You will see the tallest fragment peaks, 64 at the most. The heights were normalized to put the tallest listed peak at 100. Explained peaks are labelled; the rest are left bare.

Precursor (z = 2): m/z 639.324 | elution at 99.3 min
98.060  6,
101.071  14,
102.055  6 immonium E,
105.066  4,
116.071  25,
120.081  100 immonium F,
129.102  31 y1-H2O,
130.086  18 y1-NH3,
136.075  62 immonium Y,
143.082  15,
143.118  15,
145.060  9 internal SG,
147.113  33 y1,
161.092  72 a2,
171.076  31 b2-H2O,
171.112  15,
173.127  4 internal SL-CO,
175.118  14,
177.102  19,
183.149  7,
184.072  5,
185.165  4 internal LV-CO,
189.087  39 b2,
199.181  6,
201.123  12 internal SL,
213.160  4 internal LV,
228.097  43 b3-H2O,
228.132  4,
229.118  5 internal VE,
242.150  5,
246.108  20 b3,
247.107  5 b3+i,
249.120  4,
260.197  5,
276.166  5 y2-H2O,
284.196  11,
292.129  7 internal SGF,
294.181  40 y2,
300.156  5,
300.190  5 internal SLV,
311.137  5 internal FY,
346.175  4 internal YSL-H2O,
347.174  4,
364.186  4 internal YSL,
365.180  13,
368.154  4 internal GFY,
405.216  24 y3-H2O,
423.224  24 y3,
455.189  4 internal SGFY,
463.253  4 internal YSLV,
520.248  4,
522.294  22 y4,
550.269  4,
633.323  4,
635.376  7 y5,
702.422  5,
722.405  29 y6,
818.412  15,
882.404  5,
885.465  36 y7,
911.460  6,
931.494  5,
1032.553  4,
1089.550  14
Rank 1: TSGFYSLVEFK (99%)
Modifications: none
Elemental formula: C61H88N12O18
Calculated monoisotopic mass: 1276.6340 Da
Bonds covered: 9 of 10
Neutral mass: 1276.633 Da

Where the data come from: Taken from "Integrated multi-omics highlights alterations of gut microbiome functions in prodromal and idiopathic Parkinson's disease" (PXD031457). Sample conditions: organism: human gut metagenome; material: feces. Digest: trypsin. The mass spectrometer used for acquisition was Q Exactive HF.